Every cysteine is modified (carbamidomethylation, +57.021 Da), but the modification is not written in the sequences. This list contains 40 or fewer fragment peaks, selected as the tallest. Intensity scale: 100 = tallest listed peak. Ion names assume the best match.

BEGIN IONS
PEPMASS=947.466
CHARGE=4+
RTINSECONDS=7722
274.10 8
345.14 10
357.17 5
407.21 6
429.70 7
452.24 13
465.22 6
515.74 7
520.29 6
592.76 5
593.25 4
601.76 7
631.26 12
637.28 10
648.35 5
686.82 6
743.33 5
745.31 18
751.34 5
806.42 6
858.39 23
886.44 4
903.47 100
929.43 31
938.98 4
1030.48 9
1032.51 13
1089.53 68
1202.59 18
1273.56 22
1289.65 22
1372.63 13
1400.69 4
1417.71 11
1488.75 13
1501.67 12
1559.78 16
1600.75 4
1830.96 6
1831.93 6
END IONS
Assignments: 407.21 y3 +TMR | 520.29 y4 +L | 648.35 y5 +Q | 806.42 y7 +GT | 903.47 y8 +P | 452.24 y8(2+) | 1032.51 y9 +E | 1089.53 y10 +G | 1289.65 y12 +SI | 1417.71 y13 +Q | 1488.75 y14 +A | 1559.78 y15 +A | 631.26 b5 | 745.31 b6 +N | 858.39 b7 +L | 429.70 b7(2+) | 929.43 b8 +A | 465.22 b8(2+) | 1030.48 b9 +T | 515.74 b9(2+) | 601.76 b11(2+) +GD | 1273.56 b12 +A | 637.28 b12(2+) | 1372.63 b13 +V | 686.82 b13(2+) | 1501.67 b14 +E | 751.34 b14(2+) | 1600.75 b15 +V | 886.44 y8-NH3 | 1400.69 y13-NH3 | 592.76 b11-H2O(2+) | 593.25 b11-NH3(2+) | 274.10 internal TGD | 345.14 internal ATGD | 357.17 internal VGEA
Top candidate: HCYGINLATGDAVEVGEAVGTIAAQSIGEPGTQLTMR (99%)
Modifications: only the fixed ones
Elemental formula: C160H260N46O56S2
Matched intensity: 93%
Cleavages seen: 21 of 36
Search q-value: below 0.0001
Residues whose order the peaks leave open: H1-I5, G10-D11, G16-I22, S26-I27, G31-T32, T35-R37

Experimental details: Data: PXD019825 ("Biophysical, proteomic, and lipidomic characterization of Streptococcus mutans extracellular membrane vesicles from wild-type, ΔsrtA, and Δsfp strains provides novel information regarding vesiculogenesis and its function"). Sampled organism(s): Streptococcus mutans serotype C. Sample conditions: material: cytoplasmic membrane; medium: Terleckyj defined medium; genotype: wild type. Proteolysis: trypsin. Note that the instrument was Q Exactive HF.